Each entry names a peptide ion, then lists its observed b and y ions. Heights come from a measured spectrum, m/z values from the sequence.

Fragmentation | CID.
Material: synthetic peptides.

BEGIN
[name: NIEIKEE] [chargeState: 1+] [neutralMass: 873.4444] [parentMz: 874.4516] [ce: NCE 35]
peak         Ion m/z      RA           Annotation
1            277.103      2.0          y2
2            357.177      70.0         b3
3            405.198      44.0         y3
4            470.261      40.0         b4
5            518.282      31.0         y4
6            598.356      17.0         b5
7            647.325      20.0         y5
8            727.398      100.0        b6
9            760.409      3.0          y6
END

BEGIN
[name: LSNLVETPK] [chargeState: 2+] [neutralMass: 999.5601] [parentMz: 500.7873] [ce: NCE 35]
peak         Ion m/z      RA           Annotation
1            147.113      2.0          y1
2            201.123      19.0         b2
3            244.166      12.0         y2
4            315.166      21.0         b3
5            343.708      1.0          y6(2+)
6            345.213      38.0         y3
7            400.729      40.0         y7(2+)
8            428.250      44.0         b4
9            444.245      5.0          y8(2+)
10           474.256      52.0         y4
11           527.319      17.0         b5
12           573.324      100.0        y5
13           656.361      18.0         b6
14           686.408      20.0         y6
15           757.409      7.0          b7
16           800.451      69.0         y7
17           854.462      2.0          b8
18           887.483      17.0         y8
END

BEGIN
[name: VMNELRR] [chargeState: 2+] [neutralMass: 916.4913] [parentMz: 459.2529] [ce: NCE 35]
peak         Ion m/z      RA           Annotation
1            175.119      71.0         y1
2            231.116      21.7         b2
3            287.177      5.8          y4(2+)
4            331.220      7.2          y2
5            344.198      39.1         y5(2+)
6            345.159      14.5         b3
7            409.719      66.7         y6(2+)
8            444.304      55.1         y3
9            474.202      13.0         b4
10           573.347      11.6         y4
11           587.286      2.9          b5
12           687.390      29.0         y5
13           743.387      100.0        b6
14           818.430      4.3          y6
END

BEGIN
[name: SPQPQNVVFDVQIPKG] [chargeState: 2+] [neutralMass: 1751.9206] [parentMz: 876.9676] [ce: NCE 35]
peak         Ion m/z      RA           Annotation
1            301.187      45.0         y3
2            313.151      3.0          b3
3            414.271      11.0         y4
4            538.262      7.0          b5
5            542.330      11.0         y5
6            551.319      4.0          y10(2+)
7            608.340      1.0          y11(2+)
8            641.398      33.0         y6
9            652.305      5.0          b6
10           672.370      3.0          y12(2+)
11           720.896      59.0         y13(2+)
12           751.373      18.0         b7
13           756.425      21.0         y7
14           784.925      23.0         y14(2+)
15           833.452      17.0         y15(2+)
16           839.452      4.0          b15(2+)
17           850.442      19.0         b8
18           903.493      39.0         y8
19           997.510      7.0          b9
20           1002.562     61.0         y9
21           1101.630     15.0         y10
22           1112.537     33.0         b10
23           1211.605     13.0         b11
24           1215.673     16.0         y11
25           1339.664     16.0         b12
26           1343.732     3.0          y12
27           1440.785     100.0        y13
28           1452.748     77.0         b13
29           1568.843     3.0          y14
END

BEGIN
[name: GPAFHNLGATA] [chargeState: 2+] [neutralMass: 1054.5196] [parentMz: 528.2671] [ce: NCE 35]
peak         Ion m/z      RA           Annotation
1            191.103      28.8         y2
2            226.119      3.0          b3
3            262.140      3.0          y3
4            312.648      1.5          b6(2+)
5            319.161      1.5          y4
6            369.190      3.0          b7(2+)
7            373.187      6.1          b4
8            397.701      6.1          b8(2+)
9            415.711      4.5          y8(2+)
10           432.245      7.6          y5
11           433.219      13.6         b9(2+)
12           451.230      4.5          y9(2+)
13           483.743      93.9         b10(2+)
14           499.756      6.1          y10(2+)
15           510.246      62.1         b5
16           546.288      6.1          y6
17           624.289      9.1          b6
18           683.347      15.1         y7
19           737.373      30.3         b7
20           794.394      18.2         b8
21           830.416      7.6          y8
22           865.432      100.0        b9
23           901.453      6.1          y9
24           966.479      1.5          b10
END

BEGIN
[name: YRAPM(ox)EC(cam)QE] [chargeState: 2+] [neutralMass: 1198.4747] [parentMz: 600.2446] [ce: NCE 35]
peak         Ion m/z      RA           Annotation
1            276.119      8.0          y2
2            320.172      45.0         b2
3            391.209      20.0         b3
4            436.150      15.0         y3
5            462.689      9.0          b7(2+)
6            488.262      4.0          b4
7            518.713      4.0          y8(2+)
8            526.718      100.0        b8(2+)
9            565.192      15.0         y4
10           635.297      23.0         b5
11           712.228      2.0          y5
12           764.340      30.0         b6
13           809.280      15.0         y6
14           880.318      49.0         y7
15           924.370      24.0         b7
16           1052.429     9.0          b8
END

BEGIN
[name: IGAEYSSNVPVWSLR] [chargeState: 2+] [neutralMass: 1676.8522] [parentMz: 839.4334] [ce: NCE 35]
peak         Ion m/z      RA           Annotation
1            371.193      2.0          b4
2            375.235      8.0          y3
3            534.256      4.0          b5
4            561.314      12.0         y4
5            621.288      2.0          b6
6            660.383      2.0          y5
7            708.320      1.0          b7
8            718.862      1.0          y12(2+)
9            757.436      100.0        y6
10           822.363      3.0          b8
11           856.504      13.0         y7
12           921.431      31.0         b9
13           970.547      9.0          y8
14           1057.579     13.0         y9
15           1117.552     6.0          b11
16           1144.611     21.0         y10
17           1303.632     7.0          b12
18           1307.674     12.0         y11
19           1503.748     2.0          b14
END

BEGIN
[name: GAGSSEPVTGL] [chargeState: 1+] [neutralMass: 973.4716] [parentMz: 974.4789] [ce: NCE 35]
peak         Ion m/z      RA           Annotation
1            486.292      100.0        y5
2            489.194      3.0          b6
3            586.247      1.0          b7
4            615.335      6.0          y6
5            685.315      50.0         b8
6            702.367      3.0          y7
7            786.363      52.0         b9
8            789.399      2.0          y8
9            843.384      21.0         b10
10           846.420      17.0         y9
11           917.457      1.0          y10
END

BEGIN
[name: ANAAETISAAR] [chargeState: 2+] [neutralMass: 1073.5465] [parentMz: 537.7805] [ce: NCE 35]
peak         Ion m/z      RA           Annotation
1            175.119      7.0          y1
2            186.087      24.0         b2
3            246.156      16.0         y2
4            257.124      40.0         b3
5            317.193      39.0         y3
6            328.162      29.0         b4
7            404.225      100.0        y4
8            445.241      5.0          y9(2+)
9            457.204      33.0         b5
10           502.262      6.0          y10(2+)
11           517.309      47.0         y5
12           558.252      14.0         b6
13           618.357      90.0         y6
14           671.336      29.0         b7
15           747.400      99.0         y7
16           758.368      16.0         b8
17           818.437      62.0         y8
18           829.405      6.0          b9
19           889.474      44.0         y9
20           900.442      7.0          b10
END

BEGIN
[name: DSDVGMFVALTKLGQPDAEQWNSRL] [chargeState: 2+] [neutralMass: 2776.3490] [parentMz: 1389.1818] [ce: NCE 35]
peak         Ion m/z      RA           Annotation
1            489.278      3.0          y4
2            605.224      3.0          b6
3            675.357      6.0          y5
4            752.292      5.0          b7
5            803.416      21.0         y6
6            821.421      2.0          y14(2+)
7            851.360      6.0          b8
8            887.938      1.0          b17(2+)
9            922.398      9.0          b9
10           923.456      3.0          b18(2+)
11           928.487      2.0          y16(2+)
12           932.458      6.0          y7
13           964.005      7.0          y17(2+)
14           987.977      3.0          b19(2+)
15           1003.496     86.0         y8
16           1013.539     5.0          y18(2+)
17           1035.482     7.0          b10
18           1087.074     4.0          y19(2+)
19           1118.522     10.0         y9
20           1136.529     7.0          b11
21           1152.594     3.0          y20(2+)
22           1181.105     12.0         y21(2+)
23           1215.575     100.0        y10
24           1230.639     76.0         y22(2+)
25           1245.584     4.0          b23(2+)
26           1264.624     2.0          b12
27           1288.152     6.0          y23(2+)
28           1323.635     14.0         b24(2+)
29           1331.668     62.0         y24(2+)
30           1343.634     10.0         y11
31           1377.708     4.0          b13
32           1400.655     65.0         y12
33           1434.730     6.0          b14
34           1513.739     49.0         y13
35           1562.788     20.0         b15
36           1641.834     23.0         y14
37           1659.841     2.0          b16
38           1742.882     30.0         y15
39           1774.868     21.0         b17
40           1855.966     14.0         y16
41           1927.003     19.0         y17
42           1974.948     3.0          b19
END

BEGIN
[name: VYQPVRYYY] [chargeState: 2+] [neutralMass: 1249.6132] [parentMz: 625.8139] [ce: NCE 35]
peak         Ion m/z      RA           Annotation
1            182.081      4.0          y1
2            263.139      15.0         b2
3            345.145      4.0          y2
4            382.192      1.0          y5(2+)
5            391.198      27.0         b3
6            453.745      1.0          b7(2+)
7            494.748      18.0         y7(2+)
8            508.208      3.0          y3
9            535.277      38.0         b8(2+)
10           576.280      4.0          y8(2+)
11           587.319      7.0          b5
12           664.309      11.0         y4
13           743.420      6.0          b6
14           860.430      100.0        y6
15           906.483      5.0          b7
16           988.489      16.0         y7
17           1069.547     17.0         b8
END

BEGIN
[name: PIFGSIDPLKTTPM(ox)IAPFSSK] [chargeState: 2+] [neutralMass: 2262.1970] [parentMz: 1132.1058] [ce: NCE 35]
peak         Ion m/z      RA           Annotation
1            358.213      2.0          b3
2            415.234      3.0          b4
3            468.245      2.0          y4
4            502.266      8.0          b5
5            547.781      5.0          y10(2+)
6            565.298      39.0         y5
7            585.332      3.0          b11(2+)
8            615.350      4.0          b6
9            636.335      17.0         y6
10           662.352      1.0          y12(2+)
11           684.382      1.0          b13(2+)
12           730.377      57.0         b7
13           749.419      5.0          y7
14           767.421      5.0          y14(2+)
15           824.934      28.0         y15(2+)
16           827.430      1.0          b8
17           849.960      2.0          b16(2+)
18           896.455      2.0          y8
19           898.487      3.0          b17(2+)
20           924.992      2.0          y17(2+)
21           940.514      8.0          b9
22           953.503      5.0          y18(2+)
23           972.021      4.0          b18(2+)
24           993.507      27.0         y9
25           1015.537     3.0          b19(2+)
26           1027.037     16.0         y19(2+)
27           1059.053     3.0          b20(2+)
28           1068.609     14.0         b10
29           1083.579     11.0         y20(2+)
30           1094.555     11.0         y10
31           1169.656     6.0          b11
32           1195.603     17.0         y11
33           1270.704     26.0         b12
34           1323.698     7.0          y12
35           1367.757     2.0          b13
36           1436.782     2.0          y13
37           1514.792     4.0          b14
38           1533.834     100.0        y14
39           1627.876     15.0         b15
40           1648.861     15.0         y15
41           1698.913     46.0         b16
42           1761.946     2.0          y16
43           1848.978     1.0          y17
44           1943.035     4.0          b18
END

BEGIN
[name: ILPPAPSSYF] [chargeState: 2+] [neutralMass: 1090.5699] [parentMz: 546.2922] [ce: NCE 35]
peak         Ion m/z      RA           Annotation
1            166.086      20.0         y1
2            227.175      11.0         b2
3            324.228      2.0          b3
4            329.150      6.0          y2
5            416.182      3.0          y3
6            421.281      5.0          b4
7            492.318      95.0         b5
8            503.214      10.0         y4
9            589.371      7.0          b6
10           600.266      100.0        y5
11           671.304      5.0          y6
12           676.403      4.0          b7
13           763.435      10.0         b8
14           768.356      3.0          y7
15           865.409      16.0         y8
16           926.498      51.0         b9
END